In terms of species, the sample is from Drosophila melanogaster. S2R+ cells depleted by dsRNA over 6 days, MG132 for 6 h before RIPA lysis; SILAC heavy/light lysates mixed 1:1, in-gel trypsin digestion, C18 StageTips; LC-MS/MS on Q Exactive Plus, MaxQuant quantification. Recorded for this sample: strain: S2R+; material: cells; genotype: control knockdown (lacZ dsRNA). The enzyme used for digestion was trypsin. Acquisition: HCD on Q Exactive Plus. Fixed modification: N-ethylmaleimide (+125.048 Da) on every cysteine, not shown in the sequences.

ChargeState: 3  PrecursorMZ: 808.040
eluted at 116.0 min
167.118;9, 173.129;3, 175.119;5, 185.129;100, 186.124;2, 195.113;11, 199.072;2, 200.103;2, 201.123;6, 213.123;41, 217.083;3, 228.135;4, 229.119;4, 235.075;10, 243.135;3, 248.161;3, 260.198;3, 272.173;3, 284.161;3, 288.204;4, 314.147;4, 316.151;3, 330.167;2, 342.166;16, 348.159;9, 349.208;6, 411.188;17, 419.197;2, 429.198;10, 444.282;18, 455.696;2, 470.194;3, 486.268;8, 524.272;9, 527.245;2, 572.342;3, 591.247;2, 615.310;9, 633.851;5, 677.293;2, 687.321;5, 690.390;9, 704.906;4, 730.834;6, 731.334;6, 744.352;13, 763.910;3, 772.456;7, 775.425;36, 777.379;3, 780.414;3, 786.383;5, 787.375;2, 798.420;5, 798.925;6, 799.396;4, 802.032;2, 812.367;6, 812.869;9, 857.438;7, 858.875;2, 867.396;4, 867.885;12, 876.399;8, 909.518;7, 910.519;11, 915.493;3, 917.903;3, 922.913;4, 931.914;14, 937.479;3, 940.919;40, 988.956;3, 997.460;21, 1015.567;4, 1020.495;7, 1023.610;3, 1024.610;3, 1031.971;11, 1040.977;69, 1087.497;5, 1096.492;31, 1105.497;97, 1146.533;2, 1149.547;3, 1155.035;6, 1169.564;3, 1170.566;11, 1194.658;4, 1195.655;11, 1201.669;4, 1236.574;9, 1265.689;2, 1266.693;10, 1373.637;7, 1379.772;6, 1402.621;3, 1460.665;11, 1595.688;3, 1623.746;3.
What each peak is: 248.16 [y2 +TK], 349.21 [y3 +T], 486.27 [y4 +H], 615.31 [y5 +E], 744.35 [y6 +E], 857.44 [y7 +I], 1020.50 [y8 +Y], 1149.55 [y9 +E], 1236.57 [y10 +S], 1373.64 [y11 +H], 687.32 [y11++], 1460.67 [y12 +S], 730.83 [y12++], 812.37 [y13++ +Y], 876.40 [y14++ +Q], 940.92 [y15++ +E], 997.46 [y16++ +I], 1040.98 [y17++ +S], 1105.50 [y18++ +E], 1155.04 [y19++ +V], 213.12 [b2 +[+42.0106]-AV], 342.17 [b3 +E], 429.20 [b4 +S], 1402.62 [b12], 867.40 [y14-H2O++], 867.89 [y14-NH3++], 931.91 [y15-H2O++], 988.96 [y16-NH3++], 1031.97 [y17-H2O++], 1096.49 [y18-H2O++], 195.11 [b2-H2O], 411.19 [b4-H2O], 524.27 [b5-H2O], 185.13 [a2], 802.03 [precursor-H2O+++], 173.13 [int SI-CO], 199.07 [int ES-H2O], 201.12 [int SI], 217.08 [int ES], 229.12 [int VE], 243.14 [int IE], 316.15 [int VES], 330.17 [int ESI], 731.33 [y12++ isotope], 812.87 [y13++ isotope]
Candidate sequences:
  [+42.0106]-AVESIEQYSHSEYIEEHTTK (prob. 0.80)
Observed mass: 2421.098 Da